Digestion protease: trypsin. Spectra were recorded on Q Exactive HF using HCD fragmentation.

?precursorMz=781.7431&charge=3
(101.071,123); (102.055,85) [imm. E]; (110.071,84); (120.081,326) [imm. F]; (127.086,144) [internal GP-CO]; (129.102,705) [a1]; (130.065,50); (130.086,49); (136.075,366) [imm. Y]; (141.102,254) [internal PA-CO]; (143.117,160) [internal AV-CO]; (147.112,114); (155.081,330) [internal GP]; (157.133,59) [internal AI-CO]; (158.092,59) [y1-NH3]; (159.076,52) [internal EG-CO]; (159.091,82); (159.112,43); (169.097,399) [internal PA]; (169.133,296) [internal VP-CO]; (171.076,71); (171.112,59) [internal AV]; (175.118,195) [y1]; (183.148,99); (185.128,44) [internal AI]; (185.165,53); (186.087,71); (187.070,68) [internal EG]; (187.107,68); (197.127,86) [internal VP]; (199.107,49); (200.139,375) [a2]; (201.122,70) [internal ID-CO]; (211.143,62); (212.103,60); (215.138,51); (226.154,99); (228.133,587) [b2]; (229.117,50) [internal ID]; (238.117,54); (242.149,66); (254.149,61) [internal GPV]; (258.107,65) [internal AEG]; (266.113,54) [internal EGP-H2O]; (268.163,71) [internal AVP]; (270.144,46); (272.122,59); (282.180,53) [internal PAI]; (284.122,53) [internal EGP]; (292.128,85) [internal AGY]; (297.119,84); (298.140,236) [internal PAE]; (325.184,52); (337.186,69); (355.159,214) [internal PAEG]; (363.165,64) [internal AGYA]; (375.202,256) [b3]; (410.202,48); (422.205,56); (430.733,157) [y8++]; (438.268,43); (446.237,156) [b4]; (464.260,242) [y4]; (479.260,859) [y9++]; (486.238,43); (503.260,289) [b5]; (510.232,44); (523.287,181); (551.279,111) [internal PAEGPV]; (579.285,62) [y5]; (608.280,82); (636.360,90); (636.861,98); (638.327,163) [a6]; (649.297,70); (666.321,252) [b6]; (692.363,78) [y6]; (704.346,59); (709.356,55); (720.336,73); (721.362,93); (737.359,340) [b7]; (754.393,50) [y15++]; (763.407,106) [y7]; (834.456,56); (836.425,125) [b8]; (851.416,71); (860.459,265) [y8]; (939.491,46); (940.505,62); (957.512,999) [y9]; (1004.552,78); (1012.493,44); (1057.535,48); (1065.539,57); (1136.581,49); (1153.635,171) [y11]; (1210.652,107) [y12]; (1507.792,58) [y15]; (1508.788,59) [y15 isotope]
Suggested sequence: (+57.02)-VAFAGYAVPAEGPVPPAIDFAAR (0.70)